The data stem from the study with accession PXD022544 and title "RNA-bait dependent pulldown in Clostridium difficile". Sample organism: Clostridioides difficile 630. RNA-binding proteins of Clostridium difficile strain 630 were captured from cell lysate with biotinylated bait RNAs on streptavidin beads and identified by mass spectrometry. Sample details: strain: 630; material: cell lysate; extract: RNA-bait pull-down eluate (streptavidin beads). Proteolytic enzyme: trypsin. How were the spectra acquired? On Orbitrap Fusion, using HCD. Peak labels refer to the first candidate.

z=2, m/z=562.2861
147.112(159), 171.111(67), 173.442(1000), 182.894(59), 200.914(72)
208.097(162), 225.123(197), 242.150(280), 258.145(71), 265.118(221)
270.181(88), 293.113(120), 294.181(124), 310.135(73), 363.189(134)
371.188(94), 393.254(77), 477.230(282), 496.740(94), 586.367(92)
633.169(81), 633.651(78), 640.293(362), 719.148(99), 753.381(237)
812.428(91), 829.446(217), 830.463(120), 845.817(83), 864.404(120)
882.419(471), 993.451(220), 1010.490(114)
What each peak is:
147.11 y1 +K
363.19 y3 +SE
477.23 y4 +N
640.29 y5 +Y
753.38 y6 +L
882.42 y7 +E
1010.49 y8 +Q
242.15 b2 +LQ
371.19 b3 +E
258.15 y2-H2O
864.40 y7-H2O
993.45 y8-NH3
496.74 y8-H2O++
225.12 b2-NH3
Proposed peptide: LQELYNSEK
Estimated probability: 99%
Alternatives: nothing close
Modifications: none
Molecular formula: C49H78N12O18
Explained intensity: 49%
Backbone bonds with an ion: 7 of 8
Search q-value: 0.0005
Protein: Ribosome-binding ATPase YchF (ychF, Q182Z7)
Protein positions: 52-60
Protein's organism: Clostridioides difficile
Measured neutral mass: 1122.558 Da